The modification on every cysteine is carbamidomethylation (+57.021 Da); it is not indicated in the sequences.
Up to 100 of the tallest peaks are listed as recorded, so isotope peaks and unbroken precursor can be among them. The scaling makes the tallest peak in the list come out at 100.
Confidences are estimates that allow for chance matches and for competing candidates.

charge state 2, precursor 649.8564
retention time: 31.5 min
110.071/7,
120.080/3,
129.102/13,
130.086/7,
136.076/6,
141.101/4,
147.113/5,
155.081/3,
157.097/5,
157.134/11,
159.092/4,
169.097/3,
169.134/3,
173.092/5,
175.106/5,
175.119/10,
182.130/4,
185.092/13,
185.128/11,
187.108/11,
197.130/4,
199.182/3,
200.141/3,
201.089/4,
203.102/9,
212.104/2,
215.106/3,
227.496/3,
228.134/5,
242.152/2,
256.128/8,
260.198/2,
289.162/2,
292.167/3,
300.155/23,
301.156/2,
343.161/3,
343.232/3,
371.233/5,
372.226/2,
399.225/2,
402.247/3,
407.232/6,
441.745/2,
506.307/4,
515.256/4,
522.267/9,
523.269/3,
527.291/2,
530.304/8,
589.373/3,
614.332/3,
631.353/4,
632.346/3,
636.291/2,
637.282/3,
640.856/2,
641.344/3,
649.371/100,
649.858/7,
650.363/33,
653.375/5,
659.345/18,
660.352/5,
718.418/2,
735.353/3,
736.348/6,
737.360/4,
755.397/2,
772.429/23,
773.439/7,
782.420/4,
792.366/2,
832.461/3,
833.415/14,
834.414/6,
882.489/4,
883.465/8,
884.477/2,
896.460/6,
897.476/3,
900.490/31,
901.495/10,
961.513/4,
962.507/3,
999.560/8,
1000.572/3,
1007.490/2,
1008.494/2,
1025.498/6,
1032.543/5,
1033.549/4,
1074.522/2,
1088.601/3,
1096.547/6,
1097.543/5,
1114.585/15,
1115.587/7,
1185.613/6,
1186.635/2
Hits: {"LADVQIEQLNR": 0.99}
Elemental formula: C55H95N17O19
Explained intensity: 35%
Cleavages seen: 10 of 10
Protein match: Prefoldin subunit 1 (PFDN1, Q3SZE2)
Residues: 29-39
Species: Bos taurus
Measured neutral mass: 1297.698 Da
Order not fixed by the main ion series: none
Explained peaks: 157.13 a2 | 175.12 y1 | 185.13 b2 | 289.16 y2 | 300.16 b3 | 301.16 b3 isotope | 343.16 int(DVQ) | 399.23 b4 | 402.25 y3 | 441.75 y7-H2O 2+ | 527.29 b5 | 530.30 y4 | 640.86 p-H2O 2+ | 641.34 p-NH3 2+ | 649.86 p 2+ | 659.35 y5 | 660.35 y5 isotope | 755.40 y6-NH3 | 772.43 y6 | 773.44 y6 isotope | 882.49 y7-H2O | 883.47 y7-NH3 | 897.48 b8 | 900.49 y7 | 901.50 y7 isotope | 999.56 y8 | 1000.57 y8 isotope | 1114.59 y9 | 1115.59 y9 isotope | 1185.61 y10

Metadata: Taxon: Bos taurus. Conditions of this sample: strain: Holstein; material: rumen epithelium. The protein sample was treated with trypsin for digestion. Mass spectrometer Q Exactive HF, fragmentation HCD.